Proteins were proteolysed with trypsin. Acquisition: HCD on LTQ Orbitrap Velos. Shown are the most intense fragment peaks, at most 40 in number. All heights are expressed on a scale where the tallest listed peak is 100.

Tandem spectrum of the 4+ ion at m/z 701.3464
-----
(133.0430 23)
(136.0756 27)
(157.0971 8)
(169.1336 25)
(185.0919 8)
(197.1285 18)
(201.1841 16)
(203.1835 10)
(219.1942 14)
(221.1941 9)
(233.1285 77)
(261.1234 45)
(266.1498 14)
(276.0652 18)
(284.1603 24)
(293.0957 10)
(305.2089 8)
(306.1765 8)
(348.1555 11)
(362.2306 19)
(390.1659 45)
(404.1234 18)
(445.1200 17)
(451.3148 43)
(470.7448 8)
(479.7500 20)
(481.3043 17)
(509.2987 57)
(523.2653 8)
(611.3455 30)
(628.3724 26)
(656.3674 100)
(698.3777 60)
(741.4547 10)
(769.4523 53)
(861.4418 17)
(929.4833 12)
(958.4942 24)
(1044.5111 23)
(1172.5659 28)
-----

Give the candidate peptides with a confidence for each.
[iTRAQ8plex]-GFFIC[Carbamidomethyl]DQPYEPVSPYSC[Carbamidomethyl]K[iTRAQ8plex]
Chance of being right: 99%

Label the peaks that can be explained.
451.3148 → y1
611.3455 → y2
306.1765 → y2^2+
698.3777 → y3
861.4418 → y4
958.4942 → y5
479.7500 → y5^2+
523.2653 → y6^2+
362.2306 → b1
509.2987 → b2
656.3674 → b3
769.4523 → b4
929.4833 → b5
1044.5111 → b6
1172.5659 → b7
470.7448 → y5-H2O^2+
481.3043 → a2
628.3724 → a3
741.4547 → a4
157.0971 → int(SP-CO)
169.1336 → int(PV-CO)
185.0919 → int(SP)
197.1285 → int(PV)
233.1285 → int(PY-CO)
261.1234 → int(PY)
266.1498 → int(PVS-H2O)
276.0652 → int(C[Carbamidomethyl]D)
284.1603 → int(PVS)
348.1555 → int(SPY)
390.1659 → int(PYE)
404.1234 → int(C[Carbamidomethyl]DQ)
133.0430 → imm C(cam)
136.0756 → imm Y
305.2089 → cleaved tag

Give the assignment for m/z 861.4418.
That peak, m/z 861.4418, is y4: the last 4 residues (YSCK), charge 1+.

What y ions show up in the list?
y1, y2, y3, y4, y5 and y6.